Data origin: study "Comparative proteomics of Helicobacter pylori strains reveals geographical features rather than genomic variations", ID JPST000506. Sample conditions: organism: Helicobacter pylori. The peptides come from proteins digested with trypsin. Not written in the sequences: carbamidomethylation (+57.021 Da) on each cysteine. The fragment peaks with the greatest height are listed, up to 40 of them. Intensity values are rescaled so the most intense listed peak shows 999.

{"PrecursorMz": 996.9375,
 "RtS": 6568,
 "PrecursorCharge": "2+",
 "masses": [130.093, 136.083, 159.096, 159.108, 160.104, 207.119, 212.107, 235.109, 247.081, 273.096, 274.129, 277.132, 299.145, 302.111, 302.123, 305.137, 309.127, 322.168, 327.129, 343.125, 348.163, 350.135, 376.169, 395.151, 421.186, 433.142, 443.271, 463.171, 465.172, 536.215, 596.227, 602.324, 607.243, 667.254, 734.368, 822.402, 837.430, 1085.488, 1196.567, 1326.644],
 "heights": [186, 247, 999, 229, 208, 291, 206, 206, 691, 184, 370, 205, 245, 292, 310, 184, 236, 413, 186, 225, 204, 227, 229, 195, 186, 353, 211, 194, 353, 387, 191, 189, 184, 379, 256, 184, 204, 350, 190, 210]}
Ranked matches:
1) MDWYAIQTYSGSEQSVK (90%)
Modifications: none | Precursor mass error: -16.6 ppm | Matched intensity: 36% | Bond coverage: 6 of 16 | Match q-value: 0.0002 | Protein match: Transcription termination/antitermination protein NusG (nusG, P55976) | Stretches of unproven order: M1-D2, I6-Q7, T8-S10, G11-K17
Explained peaks: 734.368 (y7), 1085.488 (y10 +TYS), 1326.644 (y12 +IQ), 247.081 (b2 +MD), 433.142 (b3 +W), 596.227 (b4 +Y), 667.254 (b5 +A), 443.271 (y4-H2O), 1196.567 (y11-NH3), 395.151 (int(YSGS)), 421.186 (int(WYA)), 465.172 (int(DWY)), 536.215 (int(DWYA))